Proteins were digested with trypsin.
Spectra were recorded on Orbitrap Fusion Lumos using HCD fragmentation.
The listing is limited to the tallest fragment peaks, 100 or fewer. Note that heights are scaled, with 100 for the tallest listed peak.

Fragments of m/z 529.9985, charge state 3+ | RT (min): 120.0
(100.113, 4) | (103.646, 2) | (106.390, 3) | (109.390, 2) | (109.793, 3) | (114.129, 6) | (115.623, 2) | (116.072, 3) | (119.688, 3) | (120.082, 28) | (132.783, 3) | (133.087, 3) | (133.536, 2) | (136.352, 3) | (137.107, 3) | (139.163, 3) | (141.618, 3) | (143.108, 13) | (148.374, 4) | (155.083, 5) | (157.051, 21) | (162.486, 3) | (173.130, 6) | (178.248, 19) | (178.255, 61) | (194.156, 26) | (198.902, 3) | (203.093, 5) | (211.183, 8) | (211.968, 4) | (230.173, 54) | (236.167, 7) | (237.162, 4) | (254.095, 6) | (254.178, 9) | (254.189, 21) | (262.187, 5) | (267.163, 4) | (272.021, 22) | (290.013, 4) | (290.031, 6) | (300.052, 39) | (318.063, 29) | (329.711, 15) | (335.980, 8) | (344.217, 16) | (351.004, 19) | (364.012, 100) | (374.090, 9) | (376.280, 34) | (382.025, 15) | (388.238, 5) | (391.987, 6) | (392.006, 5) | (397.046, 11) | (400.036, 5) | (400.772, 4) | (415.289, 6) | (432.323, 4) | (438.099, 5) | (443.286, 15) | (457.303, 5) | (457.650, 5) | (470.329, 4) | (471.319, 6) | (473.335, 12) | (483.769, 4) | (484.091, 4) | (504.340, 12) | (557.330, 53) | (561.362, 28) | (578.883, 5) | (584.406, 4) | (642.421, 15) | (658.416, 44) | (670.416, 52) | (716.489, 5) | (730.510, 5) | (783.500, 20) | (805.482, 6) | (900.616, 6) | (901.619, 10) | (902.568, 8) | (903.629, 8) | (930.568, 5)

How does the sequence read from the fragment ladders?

Precursor m/z 529.9985, charge 3+, neutral mass 1586.974 Da.

y ions, from the C-terminus, starting at water plus a proton (19.018):
y1 376.280: +357.262 = K(+229.16)
y2 504.340: +128.060 = Q
y3 561.362: +57.022 = G
y4 658.416: +97.054 = P
y5 805.482: +147.066 = F
What is left from the last y ion to MH+: 782.50 = a gap that this step does not resolve

The b series goes from the N-terminus, and its starting value is a proton (1.007):
b1 344.217: +343.210 = N with the terminal +229.16
b2 443.286: +99.069 = V
b3 557.330: +114.044 = N
b4 670.416: +113.086 = L/I
b5 783.500: +113.084 = L/I
b6 930.568: +147.068 = F

The matching peptide is [TMT6plex]-NVNLIFPGQK[TMT6plex]; 1586.955 Da is its calculated mass. The mass differences alone cannot distinguish L from I.

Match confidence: confident
Peaks accounted for:
230.173  cleaved tag
557.330  b3
670.416  b4
658.416  y4
376.280  y1
561.362  y3
120.082  immonium F
783.500  b5
344.217  b1
329.711  y4(2+)
443.286  b2
642.421  a4
504.340  y2
805.482  y5
415.289  a2
930.568  b6